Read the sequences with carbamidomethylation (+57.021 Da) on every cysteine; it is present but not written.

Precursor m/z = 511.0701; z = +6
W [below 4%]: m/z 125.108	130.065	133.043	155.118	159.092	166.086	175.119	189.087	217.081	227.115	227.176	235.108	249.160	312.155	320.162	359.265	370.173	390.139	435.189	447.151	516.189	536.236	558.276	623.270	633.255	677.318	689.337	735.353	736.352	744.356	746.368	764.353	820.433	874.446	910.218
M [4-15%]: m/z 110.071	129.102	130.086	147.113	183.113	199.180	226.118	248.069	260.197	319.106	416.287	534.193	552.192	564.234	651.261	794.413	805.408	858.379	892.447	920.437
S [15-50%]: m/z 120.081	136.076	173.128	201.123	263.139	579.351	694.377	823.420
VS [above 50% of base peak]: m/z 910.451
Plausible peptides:
- SRWQEGNVFSCSVM(ox)HEALHNHYTQK: highly likely, 90%
Modified residues: oxidation on M14 | Intensity explained: 21% | Protein: Immunoglobulin heavy constant gamma 4 (IGHG4, P01861) | Protein positions: 295-319 | Protein's organism: Homo sapiens | Residues the ladder does not order: S1-Q4, E5-G6, V8-M14, H15-N20, H21-Q24
Matched peaks: imm. F at 120.081, imm. Y at 136.076, y1-H2O at 129.102, y1 at 147.113, imm. H at 110.071, b7 at 858.379, y1-NH3 at 130.086, y5(3+) at 226.118, imm. W at 159.092, b2-NH3 at 227.115, imm. C(cam) at 133.043, b4 at 558.276, y11(2+) at 689.337, y18(3+) at 735.353, b6 at 744.356

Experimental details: The specimen is from Homo sapiens. Conditions of this sample: material: urine; method: Orbitrap Exploris 480, FAIMS 3 compensation voltages, 180 min gradient. Digest: trypsin. Note that fragmentation was by HCD.